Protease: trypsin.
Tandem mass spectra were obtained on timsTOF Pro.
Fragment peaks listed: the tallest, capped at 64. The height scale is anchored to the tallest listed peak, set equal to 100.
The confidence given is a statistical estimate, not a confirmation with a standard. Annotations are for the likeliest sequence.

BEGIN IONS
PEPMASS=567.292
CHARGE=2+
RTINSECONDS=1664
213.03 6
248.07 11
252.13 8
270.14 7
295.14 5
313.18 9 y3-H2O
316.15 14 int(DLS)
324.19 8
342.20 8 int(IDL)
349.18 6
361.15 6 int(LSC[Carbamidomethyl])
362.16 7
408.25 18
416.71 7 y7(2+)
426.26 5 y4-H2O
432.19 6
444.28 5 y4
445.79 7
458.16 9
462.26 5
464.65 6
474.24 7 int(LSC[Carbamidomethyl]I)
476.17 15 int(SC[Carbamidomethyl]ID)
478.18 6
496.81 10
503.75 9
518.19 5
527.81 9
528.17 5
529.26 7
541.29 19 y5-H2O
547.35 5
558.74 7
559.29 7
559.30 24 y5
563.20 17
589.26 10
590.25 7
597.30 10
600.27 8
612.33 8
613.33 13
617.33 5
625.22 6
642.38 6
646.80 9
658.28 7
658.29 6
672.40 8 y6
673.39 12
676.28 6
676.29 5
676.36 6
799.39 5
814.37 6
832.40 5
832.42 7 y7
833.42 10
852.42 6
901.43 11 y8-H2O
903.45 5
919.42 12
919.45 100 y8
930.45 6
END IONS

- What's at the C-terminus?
  Lysine, written K.

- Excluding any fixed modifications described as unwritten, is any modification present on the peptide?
  Yes. On the peptide: carbamidomethylation on C4.

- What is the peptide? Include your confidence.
  TLSC[Carbamidomethyl]IDLSPK
Match confidence: very strong
Other candidates: none in contention

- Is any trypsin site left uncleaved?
  It has none.